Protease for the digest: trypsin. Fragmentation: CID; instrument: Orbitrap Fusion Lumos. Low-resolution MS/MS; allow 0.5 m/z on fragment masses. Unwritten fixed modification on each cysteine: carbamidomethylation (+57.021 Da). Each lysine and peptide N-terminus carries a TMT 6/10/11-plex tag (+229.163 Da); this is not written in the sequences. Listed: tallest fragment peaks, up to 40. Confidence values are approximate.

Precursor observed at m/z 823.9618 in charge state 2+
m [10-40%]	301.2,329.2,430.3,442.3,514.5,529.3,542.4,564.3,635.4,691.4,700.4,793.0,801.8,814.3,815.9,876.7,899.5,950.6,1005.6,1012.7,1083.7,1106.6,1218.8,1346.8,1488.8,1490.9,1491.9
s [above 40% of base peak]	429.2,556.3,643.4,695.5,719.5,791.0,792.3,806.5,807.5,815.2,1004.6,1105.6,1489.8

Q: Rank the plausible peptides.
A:
#1 AQLTGAQLAGANFR (99%)

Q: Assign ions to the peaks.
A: prec-H2O²⁺ at 815.2 | y11 at 1105.6 | y10 at 1004.6 | b2 at 429.2 | b4 at 643.4 | b3 at 542.4 | b7 at 899.5 | y11 iso1 at 1106.6 | b8 at 1012.7 | b9 at 1083.7 | y12 at 1218.8 | y6 at 635.4 | prec-NH3²⁺ at 815.9 | y13 at 1346.8 | b1 at 301.2 | y5 at 564.3 | y10 iso1 at 1005.6 | a3 at 514.5 | b5 at 700.4 | y8 at 876.7

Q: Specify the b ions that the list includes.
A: b1, b2, b3, b4, b5, b7, b8 and b9.

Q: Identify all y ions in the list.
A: y5, y6, y8, y10, y11, y12 and y13.

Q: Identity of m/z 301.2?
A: mz=301.2; ion=b1; description=the first residue (A), charge 1+

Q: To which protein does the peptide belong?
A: Pentapeptide repeat (Synpcc7942_0250, Q31RN7), residues 103 to 116.